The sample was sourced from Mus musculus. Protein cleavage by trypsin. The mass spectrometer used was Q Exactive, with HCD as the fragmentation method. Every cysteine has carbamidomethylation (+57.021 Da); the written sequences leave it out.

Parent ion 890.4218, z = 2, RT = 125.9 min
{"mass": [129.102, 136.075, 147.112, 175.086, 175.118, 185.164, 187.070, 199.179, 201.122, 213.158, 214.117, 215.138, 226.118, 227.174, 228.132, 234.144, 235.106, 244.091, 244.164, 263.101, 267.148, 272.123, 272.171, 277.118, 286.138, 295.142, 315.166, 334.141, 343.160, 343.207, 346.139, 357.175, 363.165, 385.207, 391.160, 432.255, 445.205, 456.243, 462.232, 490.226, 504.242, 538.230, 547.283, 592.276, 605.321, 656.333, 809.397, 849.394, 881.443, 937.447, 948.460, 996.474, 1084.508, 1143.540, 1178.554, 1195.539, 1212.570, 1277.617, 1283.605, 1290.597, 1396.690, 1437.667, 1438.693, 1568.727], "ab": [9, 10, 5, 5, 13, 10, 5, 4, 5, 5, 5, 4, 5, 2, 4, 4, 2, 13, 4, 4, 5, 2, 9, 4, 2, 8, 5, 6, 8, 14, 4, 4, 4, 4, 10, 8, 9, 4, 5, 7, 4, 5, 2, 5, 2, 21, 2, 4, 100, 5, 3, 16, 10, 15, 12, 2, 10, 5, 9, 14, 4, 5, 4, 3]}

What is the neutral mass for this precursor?
Evaluating 2 × (m/z − 1.00728) gives 1778.829 Da.

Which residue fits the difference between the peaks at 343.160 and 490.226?
With a residue mass of 147.068, phenylalanine (F) matches the gap of 147.066.

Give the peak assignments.
y1 175.118; y2 272.171; y3 343.207; y6 656.333; y8 881.443; y9 996.474; y10 1143.540; y11 1290.597; y12 1437.667; b3 214.117; b4 343.160; b5 490.226; a2 129.102; a4 315.166; a5 462.232; int. GE 187.070; int. PQ 226.118; int. FD-CO 235.106; int. GGE 244.091; int. FD 263.101; int. FF-CO 267.148; int. EF 277.118; int. FF 295.142; int. GEF 334.141; int. GGEF 391.160

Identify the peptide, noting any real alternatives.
{"VGGEFFFDPQPTDAPR": "firm"}

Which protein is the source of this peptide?
Oxidoreductase NAD-binding domain-containing protein 1 (Oxnad1, Q8VE38), residues 154 to 169.

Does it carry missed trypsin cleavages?
None present.

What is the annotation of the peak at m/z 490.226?
m/z 490.226 is b5: the first 5 residues (VGGEF), charge 1+.